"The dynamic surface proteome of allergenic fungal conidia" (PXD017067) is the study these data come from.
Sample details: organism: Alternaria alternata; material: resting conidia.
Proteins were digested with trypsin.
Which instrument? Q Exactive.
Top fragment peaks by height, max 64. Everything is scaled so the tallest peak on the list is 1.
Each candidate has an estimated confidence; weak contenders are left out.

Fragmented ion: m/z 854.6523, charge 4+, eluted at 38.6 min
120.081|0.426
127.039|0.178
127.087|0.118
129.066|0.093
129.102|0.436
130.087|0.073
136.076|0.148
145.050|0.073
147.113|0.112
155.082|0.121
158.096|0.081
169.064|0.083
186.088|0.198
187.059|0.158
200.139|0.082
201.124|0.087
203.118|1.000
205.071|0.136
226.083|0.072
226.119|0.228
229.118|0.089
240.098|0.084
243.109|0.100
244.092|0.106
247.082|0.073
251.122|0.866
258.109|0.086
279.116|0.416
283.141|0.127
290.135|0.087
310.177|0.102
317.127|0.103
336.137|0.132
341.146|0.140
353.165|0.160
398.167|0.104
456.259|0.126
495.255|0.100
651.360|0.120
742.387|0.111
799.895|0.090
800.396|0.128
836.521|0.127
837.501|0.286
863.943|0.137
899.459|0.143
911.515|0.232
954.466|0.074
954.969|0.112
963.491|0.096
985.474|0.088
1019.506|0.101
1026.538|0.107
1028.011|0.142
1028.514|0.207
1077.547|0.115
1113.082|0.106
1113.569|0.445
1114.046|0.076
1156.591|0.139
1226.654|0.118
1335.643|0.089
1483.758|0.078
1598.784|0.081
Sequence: FMGQGPQDNESAVEQAKDEQISDFIRGQYK
Confidence: firm
Matched intensity: 72%
Bonds covered: 19 of 29
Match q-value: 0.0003
Residues whose order the peaks leave open: F1-M2, Q4-Q7, D8-E10, S11-A12, E19-Q20, F24-I25, G27-Q28
Ions assigned: 120.081 (imm. F); 127.087 (int(GP-CO)); 129.102 (y1-H2O); 130.087 (y1-NH3); 136.076 (imm. Y); 147.113 (y1); 155.082 (int(GP)); 186.088 (int(GQ)); 200.139 (int(AK)); 201.124 (int(IS)); 226.119 (int(PQ)); 229.118 (int(VE)); 240.098 (int(EQ-H2O)); 243.109 (int(GQG)); 244.092 (int(QD)); 251.122 (a2); 258.109 (int(EQ)); 279.116 (b2); 283.141 (int(QGP)); 310.177 (y2); 317.127 (int(MGQ)); 336.137 (b3); 341.146 (int(PQD)); 398.167 (int(GPQD)); 456.259 (y7++); 495.255 (y4); 651.360 (y5); 742.387 (y12++); 799.895 (y13++); 800.396 (y13++ isotope); 863.943 (y14++); 899.459 (y15++); 911.515 (y7); 954.969 (y16-NH3++); 963.491 (y16++); 1019.506 (y17-NH3++); 1026.538 (y8); 1028.011 (y17++); 1028.514 (y17++ isotope); 1077.547 (y18++); 1113.569 (y9); 1156.591 (y20++); 1226.654 (y10); 1335.643 (y23++); 1483.758 (y12); 1598.784 (y13)